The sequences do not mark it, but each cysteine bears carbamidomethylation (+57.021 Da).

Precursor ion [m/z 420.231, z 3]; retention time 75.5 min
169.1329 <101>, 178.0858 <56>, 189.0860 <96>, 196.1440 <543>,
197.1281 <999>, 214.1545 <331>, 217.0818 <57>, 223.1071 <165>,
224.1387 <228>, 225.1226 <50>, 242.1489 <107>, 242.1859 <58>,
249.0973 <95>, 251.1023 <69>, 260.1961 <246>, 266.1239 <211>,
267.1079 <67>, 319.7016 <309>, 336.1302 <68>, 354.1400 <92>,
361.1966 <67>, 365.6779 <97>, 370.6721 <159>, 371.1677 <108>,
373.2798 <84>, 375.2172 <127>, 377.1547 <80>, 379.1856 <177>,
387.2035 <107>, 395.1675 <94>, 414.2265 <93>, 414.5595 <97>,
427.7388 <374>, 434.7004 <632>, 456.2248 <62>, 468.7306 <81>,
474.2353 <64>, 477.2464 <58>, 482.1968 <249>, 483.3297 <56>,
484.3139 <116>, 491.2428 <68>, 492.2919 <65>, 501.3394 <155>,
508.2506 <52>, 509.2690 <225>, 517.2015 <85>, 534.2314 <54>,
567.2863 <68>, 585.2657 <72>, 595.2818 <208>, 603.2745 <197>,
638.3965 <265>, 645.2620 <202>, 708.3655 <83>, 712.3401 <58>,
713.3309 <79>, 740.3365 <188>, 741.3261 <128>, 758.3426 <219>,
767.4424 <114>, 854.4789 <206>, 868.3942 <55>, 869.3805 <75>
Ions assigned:
* 260.1961 = y2
* 373.2798 = y3
* 501.3394 = y4
* 638.3965 = y5
* 319.7016 = y5²⁺
* 767.4424 = y6
* 427.7388 = y7²⁺
* 509.2690 = y8²⁺
* 242.1489 = b2
* 758.3426 = b6
* 242.1859 = y2-H2O
* 483.3297 = y4-H2O
* 484.3139 = y4-NH3
* 375.2172 = y6-H2O²⁺
* 224.1387 = b2-H2O
* 225.1226 = b2-NH3
* 387.2035 = b3-H2O
* 474.2353 = b4-H2O
* 603.2745 = b5-H2O
* 740.3365 = b6-H2O
* 370.6721 = b6-H2O²⁺
* 868.3942 = b7-H2O
* 869.3805 = b7-NH3
* 434.7004 = b7-H2O²⁺
* 491.2428 = b8-H2O²⁺
* 214.1545 = a2
* 414.2265 = precursor-H2O³⁺
* 189.0860 = int. SE-CO
* 217.0818 = int. SE
* 223.1071 = int. YS-CO
* 249.0973 = int. EH-H2O
* 251.1023 = int. YS
* 266.1239 = int. HQ
* 267.1079 = int. EH
* 336.1302 = int. SEH-H2O
* 354.1400 = int. SEH
* 377.1547 = int. EHQ-H2O
* 395.1675 = int. EHQ
* 482.1968 = int. SEHQ
* 492.2919 = int. HQIL
* 508.2506 = int. EHQI
* 517.2015 = int. YSEH
* 414.5595 = precursor-H2O³⁺ 13C
Best match: QIYSEHQILK
Estimated probability: 99%
Other contenders: none found
Elemental formula: C57H91N15O17
Theoretical neutral mass: 1257.6717 Da
Bonds covered: 7 of 9
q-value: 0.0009
Neutral mass: 1257.671 Da
Residues the ladder does not order: Q1-I2, L9-K10

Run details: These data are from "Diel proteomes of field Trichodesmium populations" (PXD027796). Field populations of the nitrogen-fixing cyanobacterium Trichodesmium were sampled over a diel cycle in the subtropical Atlantic to follow day-night oscillations of the proteome. Colonies were collected in biological triplicate at several time points, and the study asks how photosynthesis and nitrogen fixation can occur together during the day. Recorded for this sample: organism: Trichodesmium; material: colonies of mixed morphology; setting: open ocean surface, subtropical Atlantic; extract: SDS protein extract, tryptic digest. Protease for the digest: trypsin. Note that the instrument was Q Exactive HF.